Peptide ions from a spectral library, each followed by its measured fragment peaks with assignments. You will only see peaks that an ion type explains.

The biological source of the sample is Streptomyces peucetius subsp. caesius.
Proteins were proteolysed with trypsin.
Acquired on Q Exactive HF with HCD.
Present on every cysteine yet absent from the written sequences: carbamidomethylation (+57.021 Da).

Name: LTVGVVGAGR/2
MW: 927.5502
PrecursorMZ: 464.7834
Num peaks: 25
72.0814 56 V immonium
74.0606 5 T immonium
86.0969 100 L/I immonium
112.0869 2 R-NH3 immonium
158.0928 5 y(1)-NH3
175.1192 17 y(1)
187.1443 14 a(2)
197.1283 18 b(2)-H2O
215.1158 4 y(2)-NH3
215.1390 41 b(2)
228.1344 9 int(VGA)
232.1411 3 y(2)
240.1347 3 int(TVG-H2O)
256.1661 3 int(VGV)
258.1453 7 int(TVG)
313.1871 3 int(GVVG)
343.1710 3 y(4)-NH3
353.2190 3 b(4)-H2O
360.1983 11 y(4)
371.2271 5 b(4)
459.2685 18 y(5)
558.3364 4 y(6)
615.3579 24 y(7)
714.4248 13 y(8)
815.4660 2 y(9)
Certainty: 99%

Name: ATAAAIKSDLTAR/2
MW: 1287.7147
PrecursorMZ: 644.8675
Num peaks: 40
112.0876 7 R-NH3 immonium
115.0872 8 int(AA-CO)
129.1130 6 R immonium
143.0823 13 int(AA)
145.0977 17 a(2)
155.0814 39 b(2)-H2O
158.0930 12 y(1)-NH3
173.0918 20 b(2)
175.1192 84 y(1)
197.1290 11 int(LT-H2O)
214.1197 18 int(AAA)
215.1401 5 int(LT)
226.1191 76 b(3)-H2O
242.1881 9 int(IK)
244.1308 28 b(3)
246.1562 5 y(2)
287.1727 9 a(4)
297.1574 18 b(4)-H2O
315.1664 43 b(4)
347.2060 6 y(3)
358.2111 11 a(5)
368.1922 30 b(5)-H2O
386.2038 33 b(5)
395.7271 8 y(7)++
452.2698 5 y(8)++
460.2878 48 y(4)
481.2814 8 b(6)-H2O
523.3058 17 y(10)++
558.8285 15 y(11)++
575.3182 15 y(5)
609.3510 11 y(12)++
636.3607 6 precursor-NH3++
662.3487 74 y(6)
773.4241 5 y(7)-NH3
790.4432 100 y(7)
886.4915 5 y(8)-NH3
903.5311 67 y(8)
974.5594 51 y(9)
1045.5902 24 y(10)
1116.6431 18 y(11)
Certainty: 99%